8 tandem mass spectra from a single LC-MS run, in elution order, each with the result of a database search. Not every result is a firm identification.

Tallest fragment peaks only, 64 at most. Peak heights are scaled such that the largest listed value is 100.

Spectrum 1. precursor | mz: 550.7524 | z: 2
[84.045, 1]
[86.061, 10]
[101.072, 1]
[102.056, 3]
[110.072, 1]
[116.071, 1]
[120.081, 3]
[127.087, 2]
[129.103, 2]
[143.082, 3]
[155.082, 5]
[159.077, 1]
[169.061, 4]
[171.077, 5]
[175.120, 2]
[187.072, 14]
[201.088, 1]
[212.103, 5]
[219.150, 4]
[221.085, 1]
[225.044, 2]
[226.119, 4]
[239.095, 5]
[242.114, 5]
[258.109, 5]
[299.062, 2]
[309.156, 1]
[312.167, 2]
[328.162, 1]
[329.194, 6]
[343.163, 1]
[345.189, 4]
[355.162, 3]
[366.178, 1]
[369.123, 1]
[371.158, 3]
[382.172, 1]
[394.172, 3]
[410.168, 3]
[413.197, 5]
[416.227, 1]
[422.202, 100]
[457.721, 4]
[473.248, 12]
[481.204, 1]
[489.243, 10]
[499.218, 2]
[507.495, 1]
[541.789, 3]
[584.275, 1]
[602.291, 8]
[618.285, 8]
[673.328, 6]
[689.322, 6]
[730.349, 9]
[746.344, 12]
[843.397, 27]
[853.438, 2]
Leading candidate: EGAP[Oxidation]GAEGSPGR
Estimated confidence: 70%
Peaks accounted for:
- y1 +R, 175.120
- y3 +PG, 329.194
- y4 +S, 416.227
- y5 +G, 473.248
- y6 +E, 602.291
- y7 +A, 673.328
- y8 +G, 730.349
- y9 +P[Oxidation], 843.397
- y9++, 422.202
- y10++ +A, 457.721
- b2 +EG, 187.072
- b3 +A, 258.109
- b4 +P[Oxidation], 371.158
- b6 +GA, 499.218
- y3-NH3, 312.167
- y6-H2O, 584.275
- y7-H2O++, 328.162
- y9-H2O++, 413.197
- b2-H2O, 169.061
- b5-H2O, 410.168
- b6-H2O, 481.204
- a1, 102.056
- a2, 159.077
- a4, 343.163
- internal PG-CO, 127.087
- internal P[Oxidation]G-CO, 143.082
- internal PG, 155.082
- internal P[Oxidation]G, 171.077
- internal AE, 201.088
- internal GAP[Oxidation], 242.114
- imm E-H2O, 84.045

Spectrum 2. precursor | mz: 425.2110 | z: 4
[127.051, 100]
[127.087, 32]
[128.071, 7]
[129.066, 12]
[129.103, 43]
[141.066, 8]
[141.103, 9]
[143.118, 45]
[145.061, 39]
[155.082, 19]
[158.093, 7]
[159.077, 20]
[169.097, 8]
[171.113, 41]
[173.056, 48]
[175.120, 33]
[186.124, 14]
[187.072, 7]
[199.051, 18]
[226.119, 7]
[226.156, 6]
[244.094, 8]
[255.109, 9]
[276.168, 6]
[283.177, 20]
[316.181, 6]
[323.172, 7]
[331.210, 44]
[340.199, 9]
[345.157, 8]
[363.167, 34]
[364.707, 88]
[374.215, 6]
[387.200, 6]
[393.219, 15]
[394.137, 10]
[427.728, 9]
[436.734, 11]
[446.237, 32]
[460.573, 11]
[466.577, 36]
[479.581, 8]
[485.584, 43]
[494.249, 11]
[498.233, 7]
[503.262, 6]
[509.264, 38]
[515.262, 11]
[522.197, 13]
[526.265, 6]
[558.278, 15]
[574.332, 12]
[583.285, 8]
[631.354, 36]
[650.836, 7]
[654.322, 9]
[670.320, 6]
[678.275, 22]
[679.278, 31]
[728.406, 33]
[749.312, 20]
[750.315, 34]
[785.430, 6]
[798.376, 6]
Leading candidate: GDAGPK[Carbamidomethyl]GADGSPGKDGVR
Estimated confidence: 65%
Other possibilities: GDAGPKGAD[Carbamidomethyl]GSPGKDGVR, probability 5%
Peaks accounted for, taking the likeliest candidate:
- y1 +R, 175.120
- y3 +GV, 331.210
- y4 +D, 446.237
- y5 +K, 574.332
- y6 +G, 631.354
- y6++, 316.181
- y7 +P, 728.406
- y7++, 364.707
- y9++ +GS, 436.734
- y10++ +D, 494.249
- y12++ +GA, 558.278
- y13++ +K[Carbamidomethyl], 650.836
- y14+++ +P, 466.577
- y15+++ +G, 485.584
- y16+++ +A, 509.264
- b2 +GD, 173.056
- b3 +A, 244.094
- b6 +GPK[Carbamidomethyl], 583.285
- y1-NH3, 158.093
- y9-H2O++, 427.728
- a2, 145.061
- internal GP-CO, 127.087
- internal AG, 129.066
- internal GP, 155.082
- internal DA-CO, 159.077
- internal GK, 186.124
- internal DA, 187.072
- internal AGP, 226.119
- internal PK[Carbamidomethyl], 283.177
- internal GPK[Carbamidomethyl], 340.199
- internal PK[Carbamidomethyl]GAD, 526.265

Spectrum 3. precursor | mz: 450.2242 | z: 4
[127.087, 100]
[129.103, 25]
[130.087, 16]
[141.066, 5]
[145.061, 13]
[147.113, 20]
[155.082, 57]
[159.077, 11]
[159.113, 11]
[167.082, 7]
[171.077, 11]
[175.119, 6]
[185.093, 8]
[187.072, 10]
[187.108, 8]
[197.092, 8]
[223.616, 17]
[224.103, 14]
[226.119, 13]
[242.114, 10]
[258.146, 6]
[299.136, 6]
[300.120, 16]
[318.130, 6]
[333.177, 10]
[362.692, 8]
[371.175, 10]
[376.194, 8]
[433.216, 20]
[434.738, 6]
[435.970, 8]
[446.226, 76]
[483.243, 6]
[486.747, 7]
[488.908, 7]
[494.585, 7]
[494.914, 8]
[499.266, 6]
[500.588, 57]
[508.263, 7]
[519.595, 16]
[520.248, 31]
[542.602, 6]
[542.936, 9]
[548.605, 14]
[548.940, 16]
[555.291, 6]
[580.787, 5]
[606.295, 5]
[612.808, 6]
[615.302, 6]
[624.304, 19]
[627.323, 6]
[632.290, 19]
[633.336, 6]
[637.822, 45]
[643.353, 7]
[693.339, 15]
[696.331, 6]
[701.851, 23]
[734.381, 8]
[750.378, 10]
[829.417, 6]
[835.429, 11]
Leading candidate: unknown

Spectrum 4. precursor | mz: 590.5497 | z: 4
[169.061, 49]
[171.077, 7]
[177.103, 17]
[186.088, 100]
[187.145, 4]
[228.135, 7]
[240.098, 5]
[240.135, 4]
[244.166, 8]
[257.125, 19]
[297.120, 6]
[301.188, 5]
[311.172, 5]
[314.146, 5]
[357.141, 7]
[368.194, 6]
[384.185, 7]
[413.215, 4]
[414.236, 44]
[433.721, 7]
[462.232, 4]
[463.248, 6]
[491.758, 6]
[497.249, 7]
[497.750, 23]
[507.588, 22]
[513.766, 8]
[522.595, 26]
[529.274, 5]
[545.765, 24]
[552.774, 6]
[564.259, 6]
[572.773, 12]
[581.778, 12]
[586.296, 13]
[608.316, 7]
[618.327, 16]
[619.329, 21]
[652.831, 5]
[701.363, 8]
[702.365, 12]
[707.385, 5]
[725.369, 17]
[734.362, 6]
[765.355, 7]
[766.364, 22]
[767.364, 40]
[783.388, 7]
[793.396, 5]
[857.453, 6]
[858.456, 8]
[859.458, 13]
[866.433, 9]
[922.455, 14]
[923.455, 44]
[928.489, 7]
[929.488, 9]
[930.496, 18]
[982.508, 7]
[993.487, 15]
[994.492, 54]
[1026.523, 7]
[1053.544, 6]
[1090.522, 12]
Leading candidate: GQPREPQVYTLPPSREEM[Oxidation]TK
Estimated confidence: 35%
Peaks accounted for:
- y9, 1090.522
- y9++, 545.765
- y11++ +TL, 652.831
- y12++ +Y, 734.362
- y18+++, 725.369
- b2 +GQ, 186.088
- b7, 793.396
- y9-CH4SO, 1026.523
- y9-CH4SO++, 513.766
- y12-CH4SO++, 702.365
- b2-NH3, 169.061
- parent-NH3++++, 586.296
- internal PREPQ, 608.316
- internal PREPQV, 707.385

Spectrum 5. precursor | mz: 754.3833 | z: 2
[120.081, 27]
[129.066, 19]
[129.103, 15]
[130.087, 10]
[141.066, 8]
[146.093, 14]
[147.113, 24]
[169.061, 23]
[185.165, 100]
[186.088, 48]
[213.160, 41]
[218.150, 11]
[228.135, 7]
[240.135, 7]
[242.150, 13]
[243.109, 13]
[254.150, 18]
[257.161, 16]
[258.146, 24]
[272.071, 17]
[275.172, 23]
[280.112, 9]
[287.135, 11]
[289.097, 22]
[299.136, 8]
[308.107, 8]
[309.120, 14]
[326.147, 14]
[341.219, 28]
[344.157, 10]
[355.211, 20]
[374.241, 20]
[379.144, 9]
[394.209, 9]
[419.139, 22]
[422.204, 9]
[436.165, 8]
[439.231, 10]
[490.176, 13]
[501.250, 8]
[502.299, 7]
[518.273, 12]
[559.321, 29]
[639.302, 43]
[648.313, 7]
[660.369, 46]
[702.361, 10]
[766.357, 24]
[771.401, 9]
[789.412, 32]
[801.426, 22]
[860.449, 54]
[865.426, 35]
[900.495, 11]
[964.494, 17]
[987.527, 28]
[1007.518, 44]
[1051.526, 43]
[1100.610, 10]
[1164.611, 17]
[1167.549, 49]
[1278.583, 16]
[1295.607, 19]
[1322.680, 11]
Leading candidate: no peptide assigned

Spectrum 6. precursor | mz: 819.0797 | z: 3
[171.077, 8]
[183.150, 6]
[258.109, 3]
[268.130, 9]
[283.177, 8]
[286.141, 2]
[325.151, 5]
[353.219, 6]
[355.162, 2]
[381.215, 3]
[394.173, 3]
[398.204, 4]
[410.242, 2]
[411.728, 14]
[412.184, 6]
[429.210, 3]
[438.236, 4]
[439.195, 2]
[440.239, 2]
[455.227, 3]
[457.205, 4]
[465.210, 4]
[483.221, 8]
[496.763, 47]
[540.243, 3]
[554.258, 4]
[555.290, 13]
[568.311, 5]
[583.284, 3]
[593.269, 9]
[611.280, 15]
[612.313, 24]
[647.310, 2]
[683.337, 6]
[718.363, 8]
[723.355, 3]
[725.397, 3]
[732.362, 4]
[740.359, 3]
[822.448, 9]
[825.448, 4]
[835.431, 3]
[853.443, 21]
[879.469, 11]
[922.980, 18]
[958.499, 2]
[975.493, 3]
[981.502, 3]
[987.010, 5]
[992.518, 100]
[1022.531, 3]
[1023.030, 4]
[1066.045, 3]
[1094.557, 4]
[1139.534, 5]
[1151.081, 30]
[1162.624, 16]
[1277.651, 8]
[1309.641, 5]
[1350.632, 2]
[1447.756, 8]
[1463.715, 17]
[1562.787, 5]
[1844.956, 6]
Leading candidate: unknown

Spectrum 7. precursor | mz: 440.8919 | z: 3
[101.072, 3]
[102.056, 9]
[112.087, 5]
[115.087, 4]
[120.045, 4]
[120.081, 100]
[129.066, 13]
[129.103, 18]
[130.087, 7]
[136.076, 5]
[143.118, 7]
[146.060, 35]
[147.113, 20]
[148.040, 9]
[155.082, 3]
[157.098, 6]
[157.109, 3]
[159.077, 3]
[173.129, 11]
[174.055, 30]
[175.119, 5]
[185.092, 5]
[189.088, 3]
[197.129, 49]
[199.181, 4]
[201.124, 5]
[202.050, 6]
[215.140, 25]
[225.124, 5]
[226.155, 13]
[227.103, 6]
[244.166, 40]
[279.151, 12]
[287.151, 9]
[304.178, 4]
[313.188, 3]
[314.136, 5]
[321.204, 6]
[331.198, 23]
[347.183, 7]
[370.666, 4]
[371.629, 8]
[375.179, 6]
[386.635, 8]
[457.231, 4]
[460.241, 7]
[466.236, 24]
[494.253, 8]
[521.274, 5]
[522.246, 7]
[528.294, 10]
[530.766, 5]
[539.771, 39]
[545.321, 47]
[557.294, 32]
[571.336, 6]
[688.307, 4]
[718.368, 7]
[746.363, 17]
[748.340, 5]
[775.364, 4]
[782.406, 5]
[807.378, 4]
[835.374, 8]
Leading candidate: EIFRW[Dioxidation]PESPK
Estimated confidence: 90%
Peaks accounted for:
- y1 +K, 147.113
- y2 +P, 244.166
- y3 +S, 331.198
- y4 +E, 460.241
- y5 +P, 557.294
- y5++, 279.151
- y6 +W[Dioxidation], 775.364
- y7++ +R, 466.236
- y8++ +F, 539.771
- y1-H2O, 129.103
- y1-NH3, 130.087
- y2-H2O, 226.155
- y3-H2O, 313.188
- y3-H2O++, 157.098
- y7-H2O++, 457.231
- y8-H2O++, 530.766
- b2-H2O, 225.124
- b4-H2O, 528.294
- b5-H2O, 746.363
- a1, 102.056
- a2, 215.140
- internal SP, 185.092
- internal PE, 227.103
- internal FR, 304.178
- internal PES, 314.136
- internal RW[Dioxidation]-CO, 347.183
- internal RW[Dioxidation], 375.179
- internal FRW[Dioxidation], 522.246
- imm R-NH3, 112.087
- imm F, 120.081

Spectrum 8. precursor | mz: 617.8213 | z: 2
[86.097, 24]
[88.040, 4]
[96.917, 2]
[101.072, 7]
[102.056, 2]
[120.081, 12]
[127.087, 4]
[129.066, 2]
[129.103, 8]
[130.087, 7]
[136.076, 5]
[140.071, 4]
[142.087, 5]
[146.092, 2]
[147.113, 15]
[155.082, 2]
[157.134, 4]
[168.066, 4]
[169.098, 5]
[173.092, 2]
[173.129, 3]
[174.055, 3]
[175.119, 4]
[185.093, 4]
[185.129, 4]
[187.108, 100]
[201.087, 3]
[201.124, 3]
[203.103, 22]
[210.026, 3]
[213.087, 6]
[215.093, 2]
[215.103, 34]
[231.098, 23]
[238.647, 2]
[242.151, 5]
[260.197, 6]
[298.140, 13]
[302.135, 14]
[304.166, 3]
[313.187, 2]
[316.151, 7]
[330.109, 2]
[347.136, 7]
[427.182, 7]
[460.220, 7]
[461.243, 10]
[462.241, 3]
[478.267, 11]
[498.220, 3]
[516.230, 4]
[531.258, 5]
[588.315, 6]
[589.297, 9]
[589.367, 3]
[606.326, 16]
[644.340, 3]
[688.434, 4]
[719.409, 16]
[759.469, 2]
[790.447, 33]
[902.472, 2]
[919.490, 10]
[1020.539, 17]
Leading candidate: DVTEAIQW[Dioxidation]IK
Estimated confidence: 90%
Peaks accounted for:
- y1 +K, 147.113
- y2 +I, 260.197
- y3 +W[Dioxidation], 478.267
- y4 +Q, 606.326
- y5 +I, 719.409
- y6 +A, 790.447
- y7 +E, 919.490
- y8 +T, 1020.539
- b2 +DV, 215.103
- b3 +T, 316.151
- b5 +EA, 516.230
- y1-H2O, 129.103
- y1-NH3, 130.087
- y3-NH3, 461.243
- y4-H2O, 588.315
- y4-NH3, 589.297
- b3-H2O, 298.140
- b4-H2O, 427.182
- b5-H2O, 498.220
- a1, 88.040
- a2, 187.108
- internal AI-CO, 157.134
- internal EA-CO, 173.092
- internal VT-CO, 173.129
- internal AI, 185.129
- internal EA, 201.087
- internal VT, 201.124
- internal TE-CO, 203.103
- internal TE-H2O, 213.087
- internal TE, 231.098
- internal IQ, 242.151
- internal TEA, 302.135
- internal AIQ, 313.187
- internal QW[Dioxidation], 347.136
- internal IQW[Dioxidation], 460.220
- internal AIQW[Dioxidation], 531.258
- imm L/I, 86.097
- imm Q, 101.072
- imm E, 102.056

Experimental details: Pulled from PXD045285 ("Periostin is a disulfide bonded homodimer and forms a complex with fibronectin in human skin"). Species of origin: Homo sapiens. Conditions of this sample: material: skin; fraction: lower gel band. The peptides come from proteins digested with trypsin. Peptides were fragmented with HCD and the spectra were recorded on Orbitrap Eclipse.